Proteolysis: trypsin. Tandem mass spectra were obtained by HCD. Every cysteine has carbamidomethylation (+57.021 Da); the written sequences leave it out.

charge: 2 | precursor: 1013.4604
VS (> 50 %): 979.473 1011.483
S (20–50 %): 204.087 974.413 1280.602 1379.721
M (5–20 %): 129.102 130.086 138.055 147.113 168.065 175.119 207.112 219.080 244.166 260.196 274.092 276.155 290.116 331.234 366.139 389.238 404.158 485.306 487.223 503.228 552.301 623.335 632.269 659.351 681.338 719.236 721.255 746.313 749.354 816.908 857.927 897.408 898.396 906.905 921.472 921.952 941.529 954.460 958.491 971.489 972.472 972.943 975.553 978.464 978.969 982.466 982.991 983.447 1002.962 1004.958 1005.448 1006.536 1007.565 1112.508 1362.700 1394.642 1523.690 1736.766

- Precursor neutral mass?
  2024.906 Da, i.e. (m/z − 1.00728) × 2.

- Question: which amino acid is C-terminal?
  Lysine, written K.

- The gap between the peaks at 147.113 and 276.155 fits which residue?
  gap=129.042; residue=glutamate (E); residue mass=129.043

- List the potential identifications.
    M(ox)AANVENPASADSEAYIEK (prob. 0.99)

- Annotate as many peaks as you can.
  129.102  y1-H2O
130.086  y1-NH3
147.113  y1
219.080  b2
276.155  y2
290.116  b3
389.238  y3
404.158  b4
503.228  b5
552.301  y4
623.335  y5
632.269  b6
746.313  b7
1112.508  y10
1280.602  y12
1394.642  y13
1523.690  y14

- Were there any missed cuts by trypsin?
  None.